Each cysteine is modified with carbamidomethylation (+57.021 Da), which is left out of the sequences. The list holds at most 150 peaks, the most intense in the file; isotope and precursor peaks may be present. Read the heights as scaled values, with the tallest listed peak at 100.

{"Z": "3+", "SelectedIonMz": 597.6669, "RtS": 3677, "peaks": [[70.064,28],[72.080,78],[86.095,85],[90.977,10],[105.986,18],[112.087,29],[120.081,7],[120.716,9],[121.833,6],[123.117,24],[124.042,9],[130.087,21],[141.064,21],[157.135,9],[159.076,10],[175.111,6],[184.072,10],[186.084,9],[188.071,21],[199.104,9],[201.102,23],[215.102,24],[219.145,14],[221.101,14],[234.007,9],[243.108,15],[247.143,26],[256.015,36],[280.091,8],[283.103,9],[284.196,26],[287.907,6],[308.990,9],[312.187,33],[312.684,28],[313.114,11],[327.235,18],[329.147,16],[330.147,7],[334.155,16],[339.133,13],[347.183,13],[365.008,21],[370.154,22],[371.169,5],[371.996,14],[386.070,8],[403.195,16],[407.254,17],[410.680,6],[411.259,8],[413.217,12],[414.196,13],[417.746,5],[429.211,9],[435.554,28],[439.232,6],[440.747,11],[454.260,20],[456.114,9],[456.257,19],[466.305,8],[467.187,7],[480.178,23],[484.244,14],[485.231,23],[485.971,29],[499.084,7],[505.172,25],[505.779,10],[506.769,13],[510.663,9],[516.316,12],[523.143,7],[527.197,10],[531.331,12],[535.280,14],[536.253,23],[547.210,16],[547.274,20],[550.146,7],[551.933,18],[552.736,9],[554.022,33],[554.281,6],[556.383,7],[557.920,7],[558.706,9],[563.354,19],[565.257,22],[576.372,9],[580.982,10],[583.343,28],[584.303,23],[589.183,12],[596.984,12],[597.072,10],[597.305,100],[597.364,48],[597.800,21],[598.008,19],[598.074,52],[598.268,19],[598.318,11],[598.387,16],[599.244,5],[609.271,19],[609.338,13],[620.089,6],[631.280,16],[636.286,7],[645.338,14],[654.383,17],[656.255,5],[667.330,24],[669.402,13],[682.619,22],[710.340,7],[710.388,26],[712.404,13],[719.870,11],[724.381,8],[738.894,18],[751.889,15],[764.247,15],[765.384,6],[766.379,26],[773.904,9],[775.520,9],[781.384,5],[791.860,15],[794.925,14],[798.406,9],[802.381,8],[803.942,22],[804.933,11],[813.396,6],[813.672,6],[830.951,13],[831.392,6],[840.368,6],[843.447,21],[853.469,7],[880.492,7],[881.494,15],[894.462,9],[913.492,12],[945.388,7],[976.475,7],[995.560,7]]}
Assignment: LANNAGSGLLVASPITHR (0.90)
PTMs: none
Chemical formula: C77H131N25O24
Error: -0.6 ppm
Explained intensity: 22%
Bonds covered: 7 of 17
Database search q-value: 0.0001
Protein: Right-handed parallel beta-helix repeat-containing protein (HFX_6471, I3RBH7)
Residues: 588-605
Precursor neutral mass: 1789.979 Da
Order taken from the database: L1-A2, G6-L9, V11-A12, P14-R18
What each peak is: y5++ (312.187); y6 (710.388); y8 (880.492); y8++ (440.747); y13++ (654.383); y16++ (803.942); b4 (413.217); b5 (484.244); b9 (798.406); y6-NH3++ (347.183); y16-H2O++ (794.925); y17-NH3++ (830.951); b8-H2O (667.330); b9-NH3 (781.384); b10-NH3 (894.462); a2 (157.135); a5 (456.257); int NAG (243.108); int GLL (284.196); int ANNA (371.169); immonium P (70.064); immonium V (72.080); immonium L/I (86.095); immonium R-NH3 (112.087)

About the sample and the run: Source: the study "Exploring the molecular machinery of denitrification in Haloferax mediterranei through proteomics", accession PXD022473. Material from Haloferax mediterranei ATCC 33500 was analysed. The digestion used trypsin. Peptides were fragmented with CID.